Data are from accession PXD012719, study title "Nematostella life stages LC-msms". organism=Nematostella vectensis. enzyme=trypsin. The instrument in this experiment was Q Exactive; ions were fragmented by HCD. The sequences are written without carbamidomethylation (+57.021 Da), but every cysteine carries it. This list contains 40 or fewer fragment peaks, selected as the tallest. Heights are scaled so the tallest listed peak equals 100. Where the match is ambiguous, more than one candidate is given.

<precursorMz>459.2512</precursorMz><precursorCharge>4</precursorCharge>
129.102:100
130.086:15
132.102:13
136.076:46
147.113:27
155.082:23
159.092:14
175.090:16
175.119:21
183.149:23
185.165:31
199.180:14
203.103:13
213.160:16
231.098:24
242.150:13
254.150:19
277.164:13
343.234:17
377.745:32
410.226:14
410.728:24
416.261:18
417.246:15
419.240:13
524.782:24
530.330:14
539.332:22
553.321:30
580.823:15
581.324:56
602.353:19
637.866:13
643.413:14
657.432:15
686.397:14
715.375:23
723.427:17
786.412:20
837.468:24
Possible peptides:
* EKQNMPGVINGIHALGR, 85%
Mods: none; Elemental formula: C78H132N26O23S; Calculated monoisotopic mass: 1832.9679 Da; Precursor mass error: +4.2 ppm; From protein: Transgelin (NEMVEDRAFT_v1g161196, A7RPC0); Location: 113-129; Observed mass: 1832.976 Da
Annotated peaks:
y1 175.119
y4 416.261
y5 553.321
y5 2+ 277.164
y7 723.427
y8 837.468
y8 2+ 419.240
y12 2+ 602.353
y8-NH3 2+ 410.728
int(ALG) 242.150
int(PGV) 254.150